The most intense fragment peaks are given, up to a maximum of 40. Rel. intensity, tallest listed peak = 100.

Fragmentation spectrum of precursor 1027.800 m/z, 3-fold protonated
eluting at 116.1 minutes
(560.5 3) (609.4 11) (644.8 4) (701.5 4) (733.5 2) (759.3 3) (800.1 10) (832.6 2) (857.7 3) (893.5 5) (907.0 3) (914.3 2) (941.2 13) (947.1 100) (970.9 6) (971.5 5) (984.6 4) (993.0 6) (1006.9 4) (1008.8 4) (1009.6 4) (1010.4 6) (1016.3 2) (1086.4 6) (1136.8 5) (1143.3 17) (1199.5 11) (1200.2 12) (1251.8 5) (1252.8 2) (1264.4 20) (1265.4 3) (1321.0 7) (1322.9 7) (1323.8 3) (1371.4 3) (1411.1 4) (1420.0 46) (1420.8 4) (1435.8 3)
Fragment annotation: 609.4 (y10++), 644.8 (y11++ +A), 970.9 (y17++), 1143.3 (y20++ +NDD), 800.1 (y21+++ +L), 1264.4 (y22++ +E), 1371.4 (y24++ +TL), 1420.0 (y25++ +P), 947.1 (y25+++), 941.2 (y25-H2O+++ or y25-NH3+++), 1199.5 (y21++ or y10-H2O)
Possible peptides:
1) [Carbamidomethyl]-GEPTLELNDDGGYFDLAPTDLGENC[Carbamidomethyl]RR (0.55)
2) GE[Carbamidomethyl]PTLELNDDGGYFDLAPTDLGENC[Carbamidomethyl]RR (0.15)
3) other (0.30)
These differ only in where the modification sits.
Neutral mass: 3080.378 Da

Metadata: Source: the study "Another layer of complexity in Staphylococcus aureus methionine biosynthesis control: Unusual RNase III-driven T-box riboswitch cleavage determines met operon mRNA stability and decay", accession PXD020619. Taxon: Staphylococcus aureus subsp. aureus str. Newman. Sample conditions: strain: Newman; material: cells; medium: chemically defined medium without methionine; treatment: methionine addition after methionine deprivation; dose: 10 mM methionine; time: 240 min after methionine addition; method: Orbitrap Elite, label-free. Enzyme: trypsin. Which fragmentation method? CID. Fragments were measured at unit resolution, so match them within 0.5 m/z.